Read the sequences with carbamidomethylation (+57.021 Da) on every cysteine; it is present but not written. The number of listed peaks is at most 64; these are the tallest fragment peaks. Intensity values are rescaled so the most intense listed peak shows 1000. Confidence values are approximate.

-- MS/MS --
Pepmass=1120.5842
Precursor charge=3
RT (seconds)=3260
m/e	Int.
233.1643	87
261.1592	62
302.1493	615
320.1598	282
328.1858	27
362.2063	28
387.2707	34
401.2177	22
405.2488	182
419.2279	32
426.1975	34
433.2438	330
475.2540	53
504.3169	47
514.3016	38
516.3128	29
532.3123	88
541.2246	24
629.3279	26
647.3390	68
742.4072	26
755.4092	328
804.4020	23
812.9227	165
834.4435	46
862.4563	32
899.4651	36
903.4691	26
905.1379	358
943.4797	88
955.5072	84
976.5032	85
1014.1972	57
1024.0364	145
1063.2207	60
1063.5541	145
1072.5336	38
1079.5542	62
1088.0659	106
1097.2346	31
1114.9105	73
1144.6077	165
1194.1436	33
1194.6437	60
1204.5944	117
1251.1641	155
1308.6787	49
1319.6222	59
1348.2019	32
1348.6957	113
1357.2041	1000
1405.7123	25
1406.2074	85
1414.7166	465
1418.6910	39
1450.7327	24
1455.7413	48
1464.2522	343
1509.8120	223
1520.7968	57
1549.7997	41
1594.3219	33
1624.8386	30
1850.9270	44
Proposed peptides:
#1 ATFIVDPDNVIQHVSVN[Deamidated]NLNVGRNPEEVLR: secure
Modifications: deamidation on N17
Elemental formula: C146H235N43O48
Calculated monoisotopic mass: 3358.7270 Da
Mass error: +1.1 ppm
Matched intensity: 87%
Bond coverage: 19 of 29
Source protein: Alkyl hydroperoxide reductase C (H16_A1460, Q0KBM6)
Position in protein: 131-160
Measured neutral mass: 3358.731 Da
Order not shown by the fragments: A1-T2, N18-N24, P25-E26, V28-R30
Assignments: {"y3": 387.2707, "y4": 516.3128, "y6": 742.4072, "y13": 1509.8120, "y13^2": 755.4092, "y14": 1624.8386, "y14^2": 812.9227, "y15^2": 862.4563, "y17^2": 955.5072, "y18^2": 1024.0364, "y19^2": 1088.0659, "y20^2": 1144.6077, "y21^2": 1194.1436, "y22^2": 1251.1641, "y23^2": 1308.6787, "y24^2": 1357.2041, "y25^2": 1414.7166, "y26^2": 1464.2522, "y27^2": 1520.7968, "y27^3": 1014.1972, "y28^2": 1594.3219, "y28^3": 1063.2207, "b3": 320.1598, "b4": 433.2438, "b5": 532.3123, "b6": 647.3390, "b10": 1072.5336, "b13": 1450.7327, "b14": 1549.7997, "b17": 1850.9270, "y14-NH3^2": 804.4020, "y19-NH3^2": 1079.5542, "y24-H2O^2": 1348.2019, "y24-NH3^2": 1348.6957, "y25-H2O^2": 1405.7123, "y25-NH3^2": 1406.2074, "y26-NH3^2": 1455.7413, "b3-H2O": 302.1493, "b5-H2O": 514.3016, "b6-H2O": 629.3279, "a4": 405.2488, "a5": 504.3169, "parent-NH3^3": 1114.9105, "int(FI-CO)": 233.1643, "int(FI)": 261.1592, "int(IVD)": 328.1858, "int(TFI)": 362.2063, "int(PDNV)": 426.1975, "int(FIVD)": 475.2540, "y28^3 13C": 1063.5541, "y21^2 13C": 1194.6437}

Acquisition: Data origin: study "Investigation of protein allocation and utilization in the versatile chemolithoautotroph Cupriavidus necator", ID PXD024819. Sample from Cupriavidus necator H16. The study asks how the chemolithoautotroph Cupriavidus necator H16 allocates its proteome across growth conditions. Cells were grown in chemostats limited by fructose, formate, succinate or ammonium, with the dilution (growth) rate raised stepwise from 0.05 to 0.25 per hour. Steady-state proteomes were quantified label-free and used to constrain a resource balance analysis model. Conditions of this sample: strain: H16 (DSM 428); genome: GCA_000009285.2; material: whole cells; setting: chemostat steady state; medium: minimal medium, ammonium limitation (fructose carbon source); dilution rate: 0.25 per hour. Enzyme used for proteolysis: trypsin. Instrument used: Q Exactive HF. Fragmentation used: HCD.